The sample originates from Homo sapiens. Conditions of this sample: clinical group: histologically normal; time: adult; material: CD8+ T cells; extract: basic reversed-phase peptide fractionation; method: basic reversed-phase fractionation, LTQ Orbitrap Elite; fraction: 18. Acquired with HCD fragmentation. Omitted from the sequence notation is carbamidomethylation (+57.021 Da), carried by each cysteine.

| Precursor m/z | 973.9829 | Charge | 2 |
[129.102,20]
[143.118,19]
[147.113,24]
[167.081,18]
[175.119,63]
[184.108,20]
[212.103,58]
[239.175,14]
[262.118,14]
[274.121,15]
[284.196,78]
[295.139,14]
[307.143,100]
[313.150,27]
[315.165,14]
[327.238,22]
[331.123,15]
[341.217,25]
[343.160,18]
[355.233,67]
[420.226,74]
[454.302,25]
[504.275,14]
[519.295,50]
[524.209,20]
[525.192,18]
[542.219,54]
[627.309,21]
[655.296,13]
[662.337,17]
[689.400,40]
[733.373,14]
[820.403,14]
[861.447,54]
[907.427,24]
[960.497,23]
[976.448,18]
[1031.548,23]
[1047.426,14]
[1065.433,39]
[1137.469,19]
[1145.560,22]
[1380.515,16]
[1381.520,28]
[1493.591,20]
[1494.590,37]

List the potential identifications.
{"PNTNDLFNAVGDGIVLCK": "confident, 99%"}

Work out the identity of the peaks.
y1-H2O = 129.102, y1 = 147.113, a2 = 184.108, b2 = 212.103, internal FN = 262.118, internal LC = 274.121, b3-H2O = 295.139, y2 = 307.143, b3 = 313.150, internal TND = 331.123, internal NDL = 343.160, y3 = 420.226, y4 = 519.295, b5-H2O = 524.209, b5-NH3 = 525.192, b5 = 542.219, y6 = 689.400, y8 = 861.447, y10 = 1031.548

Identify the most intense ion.
Identity of m/z 307.143: y2 - the last 2 residues (CK), charge 1+.

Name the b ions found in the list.
b2, b3 and b5.

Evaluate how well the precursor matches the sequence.
Computed m/z 973.9857, giving -2.8 ppm error.